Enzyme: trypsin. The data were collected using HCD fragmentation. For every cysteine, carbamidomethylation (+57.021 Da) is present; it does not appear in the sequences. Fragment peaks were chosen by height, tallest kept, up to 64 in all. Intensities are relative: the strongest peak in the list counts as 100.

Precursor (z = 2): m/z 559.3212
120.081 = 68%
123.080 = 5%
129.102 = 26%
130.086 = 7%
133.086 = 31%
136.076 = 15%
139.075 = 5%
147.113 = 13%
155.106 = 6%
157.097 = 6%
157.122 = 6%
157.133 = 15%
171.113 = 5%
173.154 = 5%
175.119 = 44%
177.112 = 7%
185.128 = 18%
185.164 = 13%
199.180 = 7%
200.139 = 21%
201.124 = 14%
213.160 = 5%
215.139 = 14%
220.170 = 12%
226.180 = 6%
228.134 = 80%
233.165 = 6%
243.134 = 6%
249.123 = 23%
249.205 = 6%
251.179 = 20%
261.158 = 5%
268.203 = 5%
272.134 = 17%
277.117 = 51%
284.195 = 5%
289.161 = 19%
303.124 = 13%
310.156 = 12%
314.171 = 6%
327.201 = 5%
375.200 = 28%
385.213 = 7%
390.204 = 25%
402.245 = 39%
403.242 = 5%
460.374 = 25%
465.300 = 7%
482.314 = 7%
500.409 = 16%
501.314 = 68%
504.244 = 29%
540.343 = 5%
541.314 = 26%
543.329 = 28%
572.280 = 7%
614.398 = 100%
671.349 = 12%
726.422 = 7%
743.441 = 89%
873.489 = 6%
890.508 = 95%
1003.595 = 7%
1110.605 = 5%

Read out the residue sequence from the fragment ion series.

Neutral precursor mass: 1116.628 Da, from m/z 559.3212 at charge 2+.

The y series goes from the C-terminus, and its starting value is water plus a proton (19.018):
y1 175.119: +156.101 = R
y2 289.161: +114.042 = N
y3 402.245: +113.084 = L/I
y4 501.314: +99.069 = V
y5 614.398: +113.084 = L/I
y6 743.441: +129.043 = E
y7 890.508: +147.067 = F
y8 1003.595: +113.087 = L/I
From the final y ion to the whole peptide (MH+): 114.04 = a mass that would fit N, or G + G

Series: b; read from: N-terminus; start: a proton (1.007):
b2 228.134: +227.127 = a gap that fits A + R, or L/I + N, or Q + V (order open)
b3 375.200: +147.066 = F
b4 504.244: +129.044 = E

Partial sequence: (114.04 Da)LFELVLNR. L = Leu or Ile.

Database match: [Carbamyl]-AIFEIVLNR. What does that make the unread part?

The gap of 114.04 is [Carbamyl]-A, calculated 114.043.
Calculated mass 1116.629 Da; observed 1116.628 Da.

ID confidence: near certain
Peak assignments: imm. F (120.081), y1 (175.119), internal-IV-CO (185.164), a2 (200.139), internal-IV (213.160), internal-EI-CO (215.139), b2 (228.134), internal-IF-CO (233.165), internal-EI (243.134), internal-FE-CO (249.123), internal-IF (261.158), y2-NH3 (272.134), internal-FE (277.117), y2 (289.161), internal-VLN (327.201), b3 (375.200), y3-NH3 (385.213), internal-IFE (390.204), y3 (402.245), y4 (501.314), b4 (504.244), y5 (614.398), y6-NH3 (726.422), y6 (743.441), y7-NH3 (873.489), y7 (890.508), y8 (1003.595)